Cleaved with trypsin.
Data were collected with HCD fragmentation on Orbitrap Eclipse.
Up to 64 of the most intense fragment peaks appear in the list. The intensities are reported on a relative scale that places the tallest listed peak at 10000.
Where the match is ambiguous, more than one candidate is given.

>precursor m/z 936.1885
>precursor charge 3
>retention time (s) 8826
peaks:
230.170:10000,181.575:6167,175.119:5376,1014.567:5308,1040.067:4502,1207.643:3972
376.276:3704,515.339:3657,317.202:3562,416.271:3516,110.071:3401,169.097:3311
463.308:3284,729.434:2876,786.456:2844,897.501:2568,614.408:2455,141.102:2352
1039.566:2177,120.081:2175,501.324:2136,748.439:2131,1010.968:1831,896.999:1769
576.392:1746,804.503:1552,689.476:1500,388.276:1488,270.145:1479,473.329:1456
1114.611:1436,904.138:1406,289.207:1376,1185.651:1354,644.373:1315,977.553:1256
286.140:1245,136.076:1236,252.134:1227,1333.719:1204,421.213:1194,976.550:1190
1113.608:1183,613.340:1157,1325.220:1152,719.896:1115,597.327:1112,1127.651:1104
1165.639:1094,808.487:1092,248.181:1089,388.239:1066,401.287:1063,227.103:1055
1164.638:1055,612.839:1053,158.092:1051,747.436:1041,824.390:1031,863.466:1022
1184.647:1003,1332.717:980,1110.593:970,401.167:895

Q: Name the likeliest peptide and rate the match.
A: [TMT6plex]-SVVVN[Deamidated]GIDLLENVPPRTENELLR
Match confidence: 99%

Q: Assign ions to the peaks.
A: tag ion (230.17), y1+ (175.12), b8+ (1014.57), y18++ 13C (1040.07), y10-NH3+ (1207.64), b3+ (515.34), b1+ (317.20), b2+ (416.27), b5+ (729.43), b6+ (786.46), y15++ 13C (897.50), b4+ (614.41), y18++ (1039.57), y15++ (897.00), a2+ (388.28), a1+ (289.21), y5+ (644.37), internal N[Deamidated]GI (286.14), y10++ 13C (613.34), b9+ (1127.65), y3+ (401.29), y10++ (612.84), y1-NH3+ (158.09), y9-NH3+ (1110.59), internal N[Deamidated]GID (401.17)

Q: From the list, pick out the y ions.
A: y1, y3, y5, y10, y15 and y18.

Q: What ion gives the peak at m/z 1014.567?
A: At m/z 1014.567 the ion is b8+, which denotes the first 8 residues (SVVVNGID), charge 1+.